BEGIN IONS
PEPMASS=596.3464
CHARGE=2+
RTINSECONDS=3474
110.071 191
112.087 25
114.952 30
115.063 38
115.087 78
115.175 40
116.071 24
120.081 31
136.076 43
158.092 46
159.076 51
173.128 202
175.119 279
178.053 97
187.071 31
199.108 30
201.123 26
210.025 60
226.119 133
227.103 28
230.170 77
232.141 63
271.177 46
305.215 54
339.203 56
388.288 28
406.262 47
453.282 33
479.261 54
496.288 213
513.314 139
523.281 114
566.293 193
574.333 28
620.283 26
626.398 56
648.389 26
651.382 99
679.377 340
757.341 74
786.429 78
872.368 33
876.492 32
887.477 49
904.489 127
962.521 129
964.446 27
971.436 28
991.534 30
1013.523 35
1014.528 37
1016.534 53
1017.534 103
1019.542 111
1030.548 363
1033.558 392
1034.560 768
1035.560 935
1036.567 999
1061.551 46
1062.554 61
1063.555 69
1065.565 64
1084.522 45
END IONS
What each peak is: 679.377 [b3], 175.119 [y1], 496.288 [y4-NH3], 566.293 [b2], 513.314 [y4], 904.489 [b5], 651.382 [a3], 786.429 [y6], 626.398 [y5], 339.203 [internal LPQ], 305.215 [cleaved tag], 406.262 [b1], 271.177 [y2-NH3], 158.092 [y1-NH3], 876.492 [a5], 112.087 [imm. R-NH3]
Suggested sequence: [+304.2071]-TC[+57.0215]LPQIR
Estimated confidence: 0.98
Mods: a TMTpro tag on the N-terminus and carbamidomethylation on C2; Elemental formula: C45[13C]7H91N13[15N]2O14S; Theoretical neutral mass: 1190.6766 Da; Error: +1.4 ppm; Share of listed intensity explained: 23%; Bond coverage: 5 of 6; Organism: Mus musculus; Order not shown by the fragments: P4-Q5

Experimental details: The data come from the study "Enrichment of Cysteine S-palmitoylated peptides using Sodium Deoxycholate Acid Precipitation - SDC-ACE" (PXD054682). The study covers Acyrthosiphon pisum and Mus musculus. Digestion: trypsin. The data were collected using HCD fragmentation.